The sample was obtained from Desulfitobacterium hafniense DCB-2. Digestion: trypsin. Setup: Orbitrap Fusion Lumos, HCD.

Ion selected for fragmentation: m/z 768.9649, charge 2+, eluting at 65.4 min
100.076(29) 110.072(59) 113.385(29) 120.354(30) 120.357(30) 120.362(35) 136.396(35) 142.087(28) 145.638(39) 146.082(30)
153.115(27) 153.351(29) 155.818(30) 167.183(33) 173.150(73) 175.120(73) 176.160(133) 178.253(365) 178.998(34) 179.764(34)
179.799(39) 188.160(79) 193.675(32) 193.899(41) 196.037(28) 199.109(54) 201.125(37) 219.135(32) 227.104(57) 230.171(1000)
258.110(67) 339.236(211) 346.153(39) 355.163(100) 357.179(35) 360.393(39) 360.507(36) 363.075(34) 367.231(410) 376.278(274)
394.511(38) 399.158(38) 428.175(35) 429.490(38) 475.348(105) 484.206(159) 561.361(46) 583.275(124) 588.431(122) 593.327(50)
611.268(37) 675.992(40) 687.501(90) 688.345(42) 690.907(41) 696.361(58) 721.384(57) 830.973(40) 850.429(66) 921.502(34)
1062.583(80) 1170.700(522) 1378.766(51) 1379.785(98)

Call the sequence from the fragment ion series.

Charge 2+ and m/z 768.9649 put the neutral mass of the precursor at 1535.915 Da.

For the y series, read from the C-terminus and start from water plus a proton (19.018):
y1 376.278: +357.260 = K(+229.16)
y2 475.348: +99.070 = V
y3 588.431: +113.083 = L/I
y4 687.501: +99.070 = V
y ion 1170.700: +483.199 = residues not identified by this step
What is left from the last y ion to MH+: 366.22 = H with the terminal +229.16

b series (read from the N-terminus; start 1.007, a proton):
b1 367.231: +366.224 = H with the terminal +229.16
b3 593.327: +226.096 = a gap that fits E + P (order open)
b4 721.384: +128.057 = Q
b5 850.429: +129.045 = E
b7 1062.583: +212.154 = a gap that fits L/I + V (order open)
Whole peptide (MH+, less water) minus the last b ion: 456.33 = a gap that fits K(+229.16) + V (order open)

What the steps support is (tmt)-H[226.096 Da]QEVLVK(tmt); they leave the rest open. Any L could be I.

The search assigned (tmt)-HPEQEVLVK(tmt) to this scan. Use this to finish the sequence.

The gap of 226.096 is PE, calculated 226.095.
Whole peptide: calculated 1535.908 Da, measured 1535.915.

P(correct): 99%
Matched peaks:
mz,ion
376.28,y1
475.35,y2
588.43,y3
687.50,y4
1170.70,y8
367.23,b1
593.33,b3
721.38,b4
850.43,b5
1062.58,b7
339.24,a1
355.16,internal-PEQ
357.18,internal-QEV
484.21,internal-PEQE
583.28,internal-PEQEV
696.36,internal-PEQEVL
110.07,imm. H
230.17,whole tag